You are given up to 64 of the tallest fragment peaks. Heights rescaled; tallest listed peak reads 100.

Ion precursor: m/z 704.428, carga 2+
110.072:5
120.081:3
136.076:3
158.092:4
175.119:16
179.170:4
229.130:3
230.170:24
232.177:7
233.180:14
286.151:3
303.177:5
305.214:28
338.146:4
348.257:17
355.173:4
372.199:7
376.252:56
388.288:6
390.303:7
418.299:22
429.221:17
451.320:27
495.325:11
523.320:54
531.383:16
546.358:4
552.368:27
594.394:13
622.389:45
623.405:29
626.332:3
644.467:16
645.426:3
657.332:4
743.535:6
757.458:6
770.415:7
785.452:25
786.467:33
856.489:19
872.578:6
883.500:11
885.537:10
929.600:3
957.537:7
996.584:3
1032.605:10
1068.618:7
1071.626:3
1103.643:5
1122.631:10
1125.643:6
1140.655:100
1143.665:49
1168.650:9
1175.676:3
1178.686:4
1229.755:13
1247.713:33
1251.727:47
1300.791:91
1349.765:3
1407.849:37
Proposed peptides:
1) (tmtpro)-AFVYATK(tmtpro), confident
Modifications: a TMTpro tag on the N-terminus and a TMTpro tag on K7
Backbone bonds with an ion: 6 of 6
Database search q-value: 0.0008
Residues the ladder does not order: none
Ion assignments: 451.320: y1, 552.368: y2, 623.405: y3, 786.467: y4, 885.537: y5, 1032.605: y6, 376.252: b1, 523.320: b2, 622.389: b3, 785.452: b4, 856.489: b5, 957.537: b6, 348.257: a1, 495.325: a2, 594.394: a3, 757.458: a4, 1407.849: parent, 120.081: imm F, 136.076: imm Y, 305.214: tag ion

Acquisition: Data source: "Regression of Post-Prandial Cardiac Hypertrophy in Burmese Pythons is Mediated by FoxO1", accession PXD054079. Species of origin: Python bivittatus. Digestion: trypsin. Instrument: Q Exactive HF-X. Where isotope peaks gave a fragment's charge, it was converted to its singly charged m/z.